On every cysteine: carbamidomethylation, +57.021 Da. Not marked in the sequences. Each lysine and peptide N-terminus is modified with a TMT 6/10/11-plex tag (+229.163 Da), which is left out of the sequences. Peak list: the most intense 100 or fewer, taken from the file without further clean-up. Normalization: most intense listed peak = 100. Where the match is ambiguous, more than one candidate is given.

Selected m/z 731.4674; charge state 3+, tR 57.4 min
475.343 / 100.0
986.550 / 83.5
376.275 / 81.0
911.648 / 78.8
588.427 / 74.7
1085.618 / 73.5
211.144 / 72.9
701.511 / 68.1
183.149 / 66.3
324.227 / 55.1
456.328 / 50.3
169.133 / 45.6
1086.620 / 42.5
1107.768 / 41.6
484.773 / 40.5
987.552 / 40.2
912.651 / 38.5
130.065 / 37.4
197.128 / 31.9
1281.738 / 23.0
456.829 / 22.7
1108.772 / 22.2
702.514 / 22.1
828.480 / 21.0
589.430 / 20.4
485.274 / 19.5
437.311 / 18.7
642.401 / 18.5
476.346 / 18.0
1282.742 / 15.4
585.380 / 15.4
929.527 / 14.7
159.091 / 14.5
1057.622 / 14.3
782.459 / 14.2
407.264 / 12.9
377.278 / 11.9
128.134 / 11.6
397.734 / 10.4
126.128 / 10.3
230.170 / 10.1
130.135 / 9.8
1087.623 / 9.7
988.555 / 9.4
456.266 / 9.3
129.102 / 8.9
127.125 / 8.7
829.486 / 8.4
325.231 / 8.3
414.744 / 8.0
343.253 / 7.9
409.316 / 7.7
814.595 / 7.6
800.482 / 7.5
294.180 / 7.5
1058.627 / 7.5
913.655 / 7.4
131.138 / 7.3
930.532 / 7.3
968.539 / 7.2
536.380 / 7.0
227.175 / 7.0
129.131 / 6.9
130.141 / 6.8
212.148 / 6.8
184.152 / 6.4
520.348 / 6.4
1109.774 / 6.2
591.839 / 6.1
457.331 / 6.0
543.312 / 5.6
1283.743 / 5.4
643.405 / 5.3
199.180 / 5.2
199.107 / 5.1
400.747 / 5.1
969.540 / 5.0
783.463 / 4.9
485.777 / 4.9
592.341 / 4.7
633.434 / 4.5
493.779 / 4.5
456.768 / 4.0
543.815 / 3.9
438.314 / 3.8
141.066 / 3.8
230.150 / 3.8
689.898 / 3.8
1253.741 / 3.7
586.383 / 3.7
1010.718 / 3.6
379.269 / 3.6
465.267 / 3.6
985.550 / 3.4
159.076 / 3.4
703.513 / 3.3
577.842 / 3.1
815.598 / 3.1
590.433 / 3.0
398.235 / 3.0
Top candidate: LIEGWTGVPVPILLVK - very strong
Mods: only the fixed ones | Intensity explained: 87% | Cleavages seen: 14 of 15 | Neutral mass: 2191.380 Da | Order taken from the database: I2-E3
Peak annotations:
376.275	y1
475.343	y2
588.427	y3
701.511	y4
814.595	y5
911.648	y6
456.328	y6 2+
1010.718	y7
1107.768	y8
343.253	b1
585.380	b3
642.401	b4
828.480	b5
929.527	b6
986.550	b7
1085.618	b8
1281.738	b10
457.331	y2-H2O
968.539	b7-H2O
800.482	a5
1057.622	a8
1253.741	a10
141.066	TG-H2O internal
159.076	TG internal
169.133	VP-CO internal
183.149	PI-CO internal
197.128	VP internal
199.180	IL-CO internal
211.144	PI internal
227.175	IL internal
294.180	PVP internal
324.227	PIL internal
407.264	PVPI internal
437.311	PILL internal
520.348	PVPIL internal
536.380	PILLV internal
633.434	PVPILL internal
159.091	imm(W)
230.170	cleaved tag
126.128	reporter ion
127.125	reporter ion
128.134	reporter ion
129.131	reporter ion
130.135	reporter ion
130.141	reporter ion
131.138	reporter ion
184.152	PI-CO internal isotope
212.148	PI internal isotope
325.231	PIL internal isotope
377.278	y1 isotope
438.314	PILL internal isotope
456.829	y6 2+ isotope
476.346	y2 isotope
586.383	b3 isotope
589.430	y3 isotope
590.433	y3 2nd isotope
643.405	b4 isotope
702.514	y4 isotope
703.513	y4 2nd isotope
815.598	y5 isotope
829.486	b5 isotope
912.651	y6 isotope
913.655	y6 2nd isotope
930.532	b6 isotope
969.540	b7-H2O isotope
987.552	b7 isotope
988.555	b7 2nd isotope
1058.627	a8 isotope
1086.620	b8 isotope
1087.623	b8 2nd isotope
1108.772	y8 isotope
1109.774	y8 2nd isotope
1282.742	b10 isotope
1283.743	b10 2nd isotope

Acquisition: Sampled organism(s): Oceanidesulfovibrio marinus. Sample conditions: run type: fraction series; strain: CS1; material: cells. Protease used: trypsin. Fragmentation by HCD; spectra measured on Q Exactive Plus.